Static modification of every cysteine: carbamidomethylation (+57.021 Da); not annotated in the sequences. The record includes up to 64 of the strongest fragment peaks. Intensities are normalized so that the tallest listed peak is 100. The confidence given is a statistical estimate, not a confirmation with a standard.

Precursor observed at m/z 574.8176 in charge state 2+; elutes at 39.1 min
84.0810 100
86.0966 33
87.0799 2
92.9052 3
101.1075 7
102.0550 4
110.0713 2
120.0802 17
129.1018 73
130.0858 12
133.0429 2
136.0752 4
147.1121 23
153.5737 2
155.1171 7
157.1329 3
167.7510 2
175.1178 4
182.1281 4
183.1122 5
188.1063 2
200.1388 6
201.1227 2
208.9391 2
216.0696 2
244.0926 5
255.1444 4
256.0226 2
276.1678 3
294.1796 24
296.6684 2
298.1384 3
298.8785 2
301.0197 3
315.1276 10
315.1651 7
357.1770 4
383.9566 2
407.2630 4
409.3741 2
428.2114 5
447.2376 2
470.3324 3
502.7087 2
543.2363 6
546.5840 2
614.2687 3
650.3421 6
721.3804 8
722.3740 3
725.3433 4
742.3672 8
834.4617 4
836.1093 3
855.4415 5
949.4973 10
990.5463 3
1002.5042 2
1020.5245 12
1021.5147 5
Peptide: KADIANEIFK 0.99
Modified residues: none
Calculated mass: 1147.6237 Da
Mass error: -2.7 ppm
Share of listed intensity explained: 82%
From protein: Integration host factor subunit alpha (ihfA, A0A0K2GJN3)
Order not fixed by the main ion series: N6-E7
Explained peaks: 147.1121: y1+ | 294.1796: y2+ | 407.2630: y3+ | 650.3421: y5+ | 721.3804: y6+ | 834.4617: y7+ | 949.4973: y8+ | 1020.5245: y9+ | 200.1388: b2+ | 315.1651: b3+ | 742.3672: b7+ | 855.4415: b8+ | 1002.5042: b9+ | 129.1018: y1-H2O+ | 130.0858: y1-NH3+ | 276.1678: y2-H2O+ | 182.1281: b2-H2O+ | 183.1122: b2-NH3+ | 298.1384: b3-NH3+ | 725.3433: b7-NH3+ | 101.1075: a1+ | 244.0926: internal-NE | 315.1276: internal-ANE | 357.1770: internal-NEI | 428.2114: internal-IANE | 84.0810: imm K-NH3 | 86.0966: imm L/I | 102.0550: imm E | 120.0802: imm F

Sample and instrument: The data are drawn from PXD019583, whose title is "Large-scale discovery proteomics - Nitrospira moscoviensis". Source species: Nitrospira moscoviensis. Recorded for this sample: run type: fraction series; strain: M-1; genome: NZ_CP011801.1; material: cells; medium: NOB mineral salts medium with nitrite; setting: membrane bioreactor, steady state; extract: soluble protein fraction, high pH reversed-phase fractionated; fraction: high pH fraction 8. The digesting enzyme was trypsin. The peptides were measured on Q Exactive.